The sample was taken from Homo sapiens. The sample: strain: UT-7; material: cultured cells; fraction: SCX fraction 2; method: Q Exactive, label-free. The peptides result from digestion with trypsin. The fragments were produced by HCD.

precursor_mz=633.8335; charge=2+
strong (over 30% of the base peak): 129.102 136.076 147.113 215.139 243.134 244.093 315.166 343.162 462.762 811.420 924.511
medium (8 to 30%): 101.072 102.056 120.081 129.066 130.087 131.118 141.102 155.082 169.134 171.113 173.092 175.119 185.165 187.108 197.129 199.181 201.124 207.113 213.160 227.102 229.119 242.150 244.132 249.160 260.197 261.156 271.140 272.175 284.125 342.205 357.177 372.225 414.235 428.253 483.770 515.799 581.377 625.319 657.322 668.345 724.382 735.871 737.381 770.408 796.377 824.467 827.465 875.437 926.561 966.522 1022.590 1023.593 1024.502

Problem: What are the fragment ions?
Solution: y1 = 147.113, y2 = 260.197, y5 = 625.319, y6 = 724.382, y7 = 811.420, y8 = 924.511, b2 = 129.066, b3 = 244.093, b4 = 343.162, y1-H2O = 129.102, y1-NH3 = 130.087, a2 = 101.072, a4 = 315.166, imm. Y = 136.076

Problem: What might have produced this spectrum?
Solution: AGDVISVYSDIK (confidence 99%)

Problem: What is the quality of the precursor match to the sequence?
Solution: Taking 633.8324 as the calculated m/z, the error equals +1.7 ppm.

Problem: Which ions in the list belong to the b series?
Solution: b2, b3 and b4.

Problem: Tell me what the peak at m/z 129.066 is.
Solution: m/z 129.066 is assigned as b2, that is, the first 2 residues (AG), charge 1+.